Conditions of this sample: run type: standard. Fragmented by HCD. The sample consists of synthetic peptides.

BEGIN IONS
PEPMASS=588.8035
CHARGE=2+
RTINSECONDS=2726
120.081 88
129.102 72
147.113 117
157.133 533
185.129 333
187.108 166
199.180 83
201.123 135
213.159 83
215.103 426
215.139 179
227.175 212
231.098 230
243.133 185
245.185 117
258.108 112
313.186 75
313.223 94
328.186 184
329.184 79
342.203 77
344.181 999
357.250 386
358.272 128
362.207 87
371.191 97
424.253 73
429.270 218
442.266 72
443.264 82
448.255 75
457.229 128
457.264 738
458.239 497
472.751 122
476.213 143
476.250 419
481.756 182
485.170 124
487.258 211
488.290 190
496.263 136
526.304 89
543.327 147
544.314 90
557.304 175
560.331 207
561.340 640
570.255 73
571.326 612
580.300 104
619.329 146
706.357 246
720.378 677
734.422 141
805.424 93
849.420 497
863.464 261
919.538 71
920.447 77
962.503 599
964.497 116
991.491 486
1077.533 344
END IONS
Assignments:
y1	147.11
y3	357.25
y4	488.29
y5	619.33
y6	720.38
y7	849.42
y8	962.50
y8 2+	481.76
y9	1077.53
b2	215.10
b3	328.19
b4	457.23
y1-H2O	129.10
y8-H2O 2+	472.75
a2	187.11
int LET	344.18
Sequence: VDLETMMPLK (99%)
Modifications: none; Mass error: -0.5 ppm; Share of listed intensity explained: 36%; Measured neutral mass: 1175.592 Da; Order taken from the database: P8-L9